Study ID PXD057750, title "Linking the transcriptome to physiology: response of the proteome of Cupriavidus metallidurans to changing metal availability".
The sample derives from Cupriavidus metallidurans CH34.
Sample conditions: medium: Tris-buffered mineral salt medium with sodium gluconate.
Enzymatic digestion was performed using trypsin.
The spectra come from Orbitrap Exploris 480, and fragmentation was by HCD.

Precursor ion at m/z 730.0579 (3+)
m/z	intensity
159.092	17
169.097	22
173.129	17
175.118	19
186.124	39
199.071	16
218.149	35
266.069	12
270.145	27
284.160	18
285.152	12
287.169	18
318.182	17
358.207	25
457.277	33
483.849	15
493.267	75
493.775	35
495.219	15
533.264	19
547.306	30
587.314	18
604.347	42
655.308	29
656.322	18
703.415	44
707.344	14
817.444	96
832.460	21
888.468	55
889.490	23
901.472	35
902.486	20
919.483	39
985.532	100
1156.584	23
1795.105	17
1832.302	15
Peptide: (cam)-TKAVFVESIGNPAGNVTDIAK - 40%; alternatively TK(cam)AVFVESIGNPAGNVTDIAK - 35%
The doubt is over which residue is modified.
Neutral mass: 2187.152 Da
Ion assignments for the leading candidate: 169.097: internal PA, 218.149: y_2+, 270.145: b_2-NH3+, 285.152: internal IGN, 287.169: b_2+, 318.182: internal AVF, 358.207: b_3+, 457.277: b_4+, 493.267: y_10++, 547.306: y_5+, 587.314: b_5-NH3+, 604.347: b_5+, 703.415: b_6+, 817.444: y_8+, 832.460: b_7+, 888.468: y_9+, 901.472: b_8-H2O+, 919.483: b_8+, 985.532: y_10+, 1156.584: y_12+